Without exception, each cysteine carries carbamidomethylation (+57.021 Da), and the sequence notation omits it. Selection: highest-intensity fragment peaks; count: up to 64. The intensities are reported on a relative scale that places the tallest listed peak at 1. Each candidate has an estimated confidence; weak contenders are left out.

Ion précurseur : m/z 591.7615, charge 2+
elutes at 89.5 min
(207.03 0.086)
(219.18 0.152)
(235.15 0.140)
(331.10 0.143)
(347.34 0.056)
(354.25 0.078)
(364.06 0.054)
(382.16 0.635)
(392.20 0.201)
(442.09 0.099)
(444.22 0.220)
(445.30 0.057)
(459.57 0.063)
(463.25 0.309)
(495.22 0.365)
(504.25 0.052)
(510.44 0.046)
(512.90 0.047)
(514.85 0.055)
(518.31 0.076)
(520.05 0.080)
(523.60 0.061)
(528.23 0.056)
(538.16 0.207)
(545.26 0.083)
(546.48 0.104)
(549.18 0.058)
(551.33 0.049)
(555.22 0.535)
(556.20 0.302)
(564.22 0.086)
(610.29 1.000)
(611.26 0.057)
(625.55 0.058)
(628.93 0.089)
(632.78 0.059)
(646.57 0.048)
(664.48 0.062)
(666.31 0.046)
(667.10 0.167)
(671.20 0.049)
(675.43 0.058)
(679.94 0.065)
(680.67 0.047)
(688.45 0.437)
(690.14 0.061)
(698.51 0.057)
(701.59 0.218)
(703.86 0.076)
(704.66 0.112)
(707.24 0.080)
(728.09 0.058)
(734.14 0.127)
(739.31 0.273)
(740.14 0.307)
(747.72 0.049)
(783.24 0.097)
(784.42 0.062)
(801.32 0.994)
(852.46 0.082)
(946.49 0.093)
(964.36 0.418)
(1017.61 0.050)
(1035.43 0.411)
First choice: SDQLEDIYAE (firm, 99%)
Mods: none | Calculated monoisotopic mass: 1181.5088 Da | Intensity explained: 54% | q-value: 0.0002 | Neutral mass: 1181.508 Da | Order not fixed by the main ion series: S1-Q3
Fragment matches: y2 (219.18), b3 (331.10), y3-H2O (364.06), y3 (382.16), b4 (444.22), b4 M+1 (445.30), y4 (495.22), a5 (545.26), b5-H2O (555.22), y5 (610.29), y5 M+1 (611.26), b6-NH3 (671.20), y6 (739.31), b7 (801.32), y7 (852.46), b8-H2O (946.49), b8 (964.36), b9 (1035.43)

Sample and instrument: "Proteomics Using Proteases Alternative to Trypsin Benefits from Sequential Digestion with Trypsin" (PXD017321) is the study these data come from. The biological material was derived from Schizosaccharomyces pombe OY26. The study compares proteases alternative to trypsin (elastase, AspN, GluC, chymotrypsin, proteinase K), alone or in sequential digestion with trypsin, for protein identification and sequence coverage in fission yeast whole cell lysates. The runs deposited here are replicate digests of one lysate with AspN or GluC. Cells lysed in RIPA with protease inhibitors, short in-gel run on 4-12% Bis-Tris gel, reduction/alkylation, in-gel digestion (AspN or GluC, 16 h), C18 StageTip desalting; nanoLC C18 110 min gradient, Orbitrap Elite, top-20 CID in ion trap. The sample: strain: oy26; material: whole cell lysate; extract: in-gel digest with GluC. Digested with Glu-C. The mass spectrometer used was LTQ Orbitrap Elite, with CID as the fragmentation method. Fragment tolerance: 0.5 m/z.